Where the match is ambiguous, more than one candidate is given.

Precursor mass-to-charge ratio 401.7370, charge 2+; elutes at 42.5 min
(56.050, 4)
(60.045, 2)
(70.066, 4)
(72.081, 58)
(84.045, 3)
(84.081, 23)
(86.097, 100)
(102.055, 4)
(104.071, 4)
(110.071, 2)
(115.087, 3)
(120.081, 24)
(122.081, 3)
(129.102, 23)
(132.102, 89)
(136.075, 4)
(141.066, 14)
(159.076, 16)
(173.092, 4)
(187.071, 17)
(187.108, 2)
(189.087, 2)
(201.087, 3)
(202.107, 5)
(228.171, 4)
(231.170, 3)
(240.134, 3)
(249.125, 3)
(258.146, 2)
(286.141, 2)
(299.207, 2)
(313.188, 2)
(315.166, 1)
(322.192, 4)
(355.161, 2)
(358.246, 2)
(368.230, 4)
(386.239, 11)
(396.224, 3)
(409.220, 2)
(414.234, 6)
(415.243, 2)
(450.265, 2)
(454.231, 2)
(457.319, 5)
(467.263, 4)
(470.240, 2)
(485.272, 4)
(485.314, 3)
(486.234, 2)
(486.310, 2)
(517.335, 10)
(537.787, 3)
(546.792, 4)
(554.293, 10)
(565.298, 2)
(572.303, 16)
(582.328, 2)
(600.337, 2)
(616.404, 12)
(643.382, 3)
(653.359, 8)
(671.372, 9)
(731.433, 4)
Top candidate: ADVKASVL, 0.99
Molecular formula: C35H63N9O12
Bonds covered: 7 of 7
Source protein: Nuclear pore complex protein Nup93 (NUP93, Q8N1F7)
Residues: 56-63
Protein's organism: Homo sapiens
Precursor neutral mass: 801.459 Da
Order not fixed by the main ion series: none
Labelled peaks:
132.10	y(1)
231.17	y(2)
517.34	y(5)
616.40	y(6)
731.43	y(7)
187.07	b(2)
286.14	b(3)
414.23	b(4)
485.27	b(5)
572.30	b(6)
671.37	b(7)
396.22	b(4)-H2O
467.26	b(5)-H2O
554.29	b(6)-H2O
653.36	b(7)-H2O
159.08	a(2)
258.15	a(3)
386.24	a(4)
643.38	a(7)
187.11	int SV
228.17	int VK
299.21	int VKA
60.05	S immonium
72.08	V immonium
84.08	K-NH3 immonium
86.10	L/I immonium

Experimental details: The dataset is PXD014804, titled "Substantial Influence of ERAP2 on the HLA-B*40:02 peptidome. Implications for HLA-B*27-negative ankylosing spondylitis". The sample analysed here came from Homo sapiens. Sample conditions: strain: HMy2.C1R transfected with HLA-B*40:02; material: B lymphoblastoid cells; extract: HLA class I-bound peptides (W6/32 immunoaffinity, acid elution). The workflow contained no protease digestion step. MS instrument: Q Exactive | fragmentation: HCD.